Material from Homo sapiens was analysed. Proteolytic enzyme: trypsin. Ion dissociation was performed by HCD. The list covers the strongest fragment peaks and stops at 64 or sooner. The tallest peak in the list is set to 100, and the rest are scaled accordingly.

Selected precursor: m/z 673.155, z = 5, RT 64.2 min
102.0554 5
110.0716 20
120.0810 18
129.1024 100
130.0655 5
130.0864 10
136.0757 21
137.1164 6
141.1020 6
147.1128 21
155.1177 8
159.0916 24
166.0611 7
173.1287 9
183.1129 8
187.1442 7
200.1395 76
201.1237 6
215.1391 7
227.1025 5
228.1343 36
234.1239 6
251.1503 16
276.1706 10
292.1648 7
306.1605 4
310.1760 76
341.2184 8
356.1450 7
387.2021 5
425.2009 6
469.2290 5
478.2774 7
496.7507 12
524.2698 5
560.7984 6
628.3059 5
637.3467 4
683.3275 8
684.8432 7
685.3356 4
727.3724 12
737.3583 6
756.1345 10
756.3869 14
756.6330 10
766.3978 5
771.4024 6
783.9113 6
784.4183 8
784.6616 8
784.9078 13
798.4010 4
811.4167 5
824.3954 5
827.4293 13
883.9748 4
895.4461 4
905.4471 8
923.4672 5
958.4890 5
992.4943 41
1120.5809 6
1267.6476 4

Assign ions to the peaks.
mz,ion
147.1128,y1 +K
310.1760,y2 +Y
425.2009,y3 +D
524.2698,y4 +V
766.3978,y6 +EL
895.4461,y7 +E
992.4943,y8 +P
496.7507,y8^2
1120.5809,y9 +K
560.7984,y9^2
1267.6476,y10 +F
727.3724,y11^2 +W
783.9113,y12^2 +L
827.4293,y13^2 +S
883.9748,y14^2 +I
228.1343,b2 +NI
341.2184,b3 +I
478.2774,b4 +H
737.3583,b7 +GSD
824.3954,b8 +S
923.4672,b9 +V
798.4010,b15^2
129.1024,y1-H2O
130.0864,y1-NH3
292.1648,y2-H2O
905.4471,b9-H2O
200.1395,a2
173.1287,int. IS-CO
183.1129,int. IS-H2O
201.1237,int. IS
227.1025,int. PE
251.1503,int. IH
276.1706,int. FK
356.1450,int. PEE
387.2021,int. SLW
469.2290,int. PEEL
683.3275,int. PEELVD
102.0554,immonium E
110.0716,immonium H
120.0810,immonium F
136.0757,immonium Y
159.0916,immonium W
784.4183,y12^2 M+1

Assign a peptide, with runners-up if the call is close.
NIIHGSDSVKSAEKEISLWFKPEELVDYK (prob. 99%)

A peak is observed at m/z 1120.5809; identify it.
m/z 1120.5809 corresponds to y9, i.e. the last 9 residues (KPEELVDYK), charge 1+.

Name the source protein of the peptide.
Nucleoside diphosphate kinase B (NME2, P22392), residues 115 to 143.

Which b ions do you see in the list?
b2, b3, b4, b7, b8, b9 and b15.